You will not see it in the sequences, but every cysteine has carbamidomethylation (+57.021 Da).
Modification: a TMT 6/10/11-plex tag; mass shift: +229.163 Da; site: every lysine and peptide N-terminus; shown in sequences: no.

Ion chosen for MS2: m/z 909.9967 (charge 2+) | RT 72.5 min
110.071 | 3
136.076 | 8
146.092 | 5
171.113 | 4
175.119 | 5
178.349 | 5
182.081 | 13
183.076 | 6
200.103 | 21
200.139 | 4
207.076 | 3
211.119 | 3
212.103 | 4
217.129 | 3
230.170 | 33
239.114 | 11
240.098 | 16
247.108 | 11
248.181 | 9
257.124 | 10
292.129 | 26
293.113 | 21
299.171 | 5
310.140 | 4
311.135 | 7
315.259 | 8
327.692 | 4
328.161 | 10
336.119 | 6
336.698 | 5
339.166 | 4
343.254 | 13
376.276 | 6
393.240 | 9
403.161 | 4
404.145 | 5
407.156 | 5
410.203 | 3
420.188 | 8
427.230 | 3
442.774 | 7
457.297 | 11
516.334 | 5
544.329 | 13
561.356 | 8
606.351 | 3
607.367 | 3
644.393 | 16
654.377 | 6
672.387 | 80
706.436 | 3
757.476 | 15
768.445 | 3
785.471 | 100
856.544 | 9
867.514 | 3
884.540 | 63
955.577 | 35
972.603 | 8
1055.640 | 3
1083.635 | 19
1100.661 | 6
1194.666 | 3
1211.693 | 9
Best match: INSQLVAQQVAQQY (very strong, 99%)
Mods: only the fixed ones
Chemical formula: C77[13C]4H132N21[15N]O25
Theoretical neutral mass: 1817.9839 Da
Precursor error: -2.7 ppm
Explained intensity: 76%
Cleavages seen: 11 of 13
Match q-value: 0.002
Specificity: one end was not made by the enzyme
Order not shown by the fragments: V10-Q12
Fragment matches:
- y1 +Y, 182.081
- y2 +Q, 310.140
- b1 +I, 343.254
- b2 +N, 457.297
- b3 +S, 544.329
- b4 +Q, 672.387
- b5 +L, 785.471
- b6 +V, 884.540
- b7 +A, 955.577
- b8 +Q, 1083.635
- b9 +Q, 1211.693
- y2-H2O, 292.129
- y2-NH3, 293.113
- y3-H2O, 420.188
- b4-H2O, 654.377
- b5-NH3, 768.445
- b6-NH3, 867.514
- b9-NH3, 1194.666
- a1, 315.259
- a3, 516.334
- a4, 644.393
- a5, 757.476
- a6, 856.544
- a8, 1055.640
- VA internal, 171.113
- AQ internal, 200.103
- QQ internal, 257.124
- VAQ internal, 299.171
- AQQ internal, 328.161
- VAQQ internal, 427.230
- immonium Y, 136.076
- whole tag, 230.170

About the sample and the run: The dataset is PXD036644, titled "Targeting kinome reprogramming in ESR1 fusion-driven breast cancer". Species listed for the study: Homo sapiens and Mus musculus. Conditions of this sample: material: patient-derived xenograft tumor; clinical group: ER-positive breast cancer; fraction: 04. The proteins underwent trypsin digestion. Spectra were recorded on LTQ Orbitrap using HCD fragmentation.